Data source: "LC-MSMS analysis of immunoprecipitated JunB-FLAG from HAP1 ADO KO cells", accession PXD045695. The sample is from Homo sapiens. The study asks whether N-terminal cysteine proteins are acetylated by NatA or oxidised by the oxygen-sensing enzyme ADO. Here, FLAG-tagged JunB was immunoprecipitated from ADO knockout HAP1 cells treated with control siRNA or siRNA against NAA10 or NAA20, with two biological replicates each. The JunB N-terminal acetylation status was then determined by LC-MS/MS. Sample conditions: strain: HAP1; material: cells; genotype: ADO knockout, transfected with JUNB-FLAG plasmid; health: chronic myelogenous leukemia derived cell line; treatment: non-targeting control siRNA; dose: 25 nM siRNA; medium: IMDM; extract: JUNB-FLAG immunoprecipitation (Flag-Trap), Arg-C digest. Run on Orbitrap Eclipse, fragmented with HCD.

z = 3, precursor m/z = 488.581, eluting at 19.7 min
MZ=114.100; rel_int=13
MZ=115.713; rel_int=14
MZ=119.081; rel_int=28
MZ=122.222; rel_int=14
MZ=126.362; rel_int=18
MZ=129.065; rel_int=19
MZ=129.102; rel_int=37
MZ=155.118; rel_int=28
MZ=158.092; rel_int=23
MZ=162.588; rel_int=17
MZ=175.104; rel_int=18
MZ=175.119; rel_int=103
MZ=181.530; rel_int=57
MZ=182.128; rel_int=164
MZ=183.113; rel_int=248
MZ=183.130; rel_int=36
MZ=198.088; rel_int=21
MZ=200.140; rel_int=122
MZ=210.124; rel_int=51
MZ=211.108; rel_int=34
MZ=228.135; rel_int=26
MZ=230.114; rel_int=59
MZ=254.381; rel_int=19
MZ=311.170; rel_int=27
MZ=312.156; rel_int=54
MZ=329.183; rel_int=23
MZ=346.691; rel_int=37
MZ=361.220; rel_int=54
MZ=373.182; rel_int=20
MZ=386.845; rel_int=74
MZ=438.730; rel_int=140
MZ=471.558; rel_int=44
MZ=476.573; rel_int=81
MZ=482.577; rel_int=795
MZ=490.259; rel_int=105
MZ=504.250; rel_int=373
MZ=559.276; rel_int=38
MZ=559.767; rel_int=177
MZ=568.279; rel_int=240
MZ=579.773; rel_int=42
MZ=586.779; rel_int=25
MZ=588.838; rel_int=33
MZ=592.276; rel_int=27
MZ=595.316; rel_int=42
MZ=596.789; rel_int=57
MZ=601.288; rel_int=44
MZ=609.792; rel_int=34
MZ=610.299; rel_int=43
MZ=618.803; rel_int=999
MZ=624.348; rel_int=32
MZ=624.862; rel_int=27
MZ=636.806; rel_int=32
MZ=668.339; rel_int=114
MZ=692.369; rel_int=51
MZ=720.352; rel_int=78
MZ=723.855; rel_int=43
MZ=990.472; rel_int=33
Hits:
- QVTQMRTEESVR 99%
Calculated monoisotopic mass: 1462.7198 Da
Matched intensity: 73%
Cleavages seen: 9 of 11
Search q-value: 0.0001
Organism: Homo sapiens
Order not shown by the fragments: T7-E8, S10-V11
Labelled peaks: 175.12 = y1; 361.22 = y3; 490.26 = y4; 720.35 = y6; 438.73 = y7^2+; 504.25 = y8^2+; 568.28 = y9^2+; 618.80 = y10^2+; 668.34 = y11^2+; 228.14 = b2; 329.18 = b3; 158.09 = y1-NH3; 601.29 = y5-H2O; 990.47 = y8-NH3; 559.28 = y9-H2O^2+; 559.77 = y9-NH3^2+; 609.79 = y10-H2O^2+; 210.12 = b2-H2O; 211.11 = b2-NH3; 311.17 = b3-H2O; 312.16 = b3-NH3; 200.14 = a2; 482.58 = p-H2O^3+; 230.11 = TQ internal; 610.30 = y10-H2O^2+ isotope